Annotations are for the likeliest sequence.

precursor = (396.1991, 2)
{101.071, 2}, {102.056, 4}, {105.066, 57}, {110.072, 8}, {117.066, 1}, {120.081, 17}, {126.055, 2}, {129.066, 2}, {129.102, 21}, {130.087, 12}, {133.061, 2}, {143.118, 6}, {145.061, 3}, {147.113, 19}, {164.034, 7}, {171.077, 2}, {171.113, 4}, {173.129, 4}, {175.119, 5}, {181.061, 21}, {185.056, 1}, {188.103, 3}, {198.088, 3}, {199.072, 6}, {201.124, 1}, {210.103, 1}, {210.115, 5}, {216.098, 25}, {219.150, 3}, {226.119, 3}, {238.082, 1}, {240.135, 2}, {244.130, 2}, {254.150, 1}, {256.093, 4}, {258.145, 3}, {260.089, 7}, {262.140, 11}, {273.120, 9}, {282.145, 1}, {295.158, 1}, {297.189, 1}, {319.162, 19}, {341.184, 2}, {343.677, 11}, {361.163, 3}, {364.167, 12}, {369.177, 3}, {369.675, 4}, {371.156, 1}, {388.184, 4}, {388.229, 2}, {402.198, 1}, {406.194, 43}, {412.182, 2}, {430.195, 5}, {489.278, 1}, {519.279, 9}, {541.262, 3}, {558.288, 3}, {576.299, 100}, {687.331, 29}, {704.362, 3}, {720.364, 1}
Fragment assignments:
* 147.11 = y1 +K
* 262.14 = y2 +D
* 319.16 = y3 +G
* 406.19 = y4 +S
* 519.28 = y5 +L
* 576.30 = y6 +G
* 704.36 = y7 +Q
* 216.10 = b2 +SQ
* 273.12 = b3 +G
* 129.10 = y1-H2O
* 130.09 = y1-NH3
* 244.13 = y2-H2O
* 388.18 = y4-H2O
* 558.29 = y6-H2O
* 687.33 = y7-NH3
* 343.68 = y7-H2O++
* 198.09 = b2-H2O
* 199.07 = b2-NH3
* 256.09 = b3-NH3
* 369.18 = b4-NH3
* 188.10 = a2
* 117.07 = internal SG-CO
* 143.12 = internal GL-CO
* 145.06 = internal SG
* 171.11 = internal GL
* 173.13 = internal LS-CO
* 201.12 = internal LS
* 240.14 = internal GLS-H2O
* 258.15 = internal GLS
* 260.09 = internal SGD
* 101.07 = imm. Q
Top hit: SQGLSGDK
Est. probability: 0.99
Molecular formula: C31H54N10O14 | Theoretical neutral mass: 790.3821 Da | Mass error: +2.0 ppm | Source protein: Plakophilin-3 (PKP3, Q9Y446) | Residues: 95-102 | Residues the ladder does not order: none

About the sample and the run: Sample source (organism): Homo sapiens. Conditions of this sample: material: stimulated saliva; extract: LysC and trypsin digest; method: nano-LC C18 reversed phase, Q Exactive HF, top12 DDA HCD. Proteins were proteolysed with trypsin. Fragmented by HCD.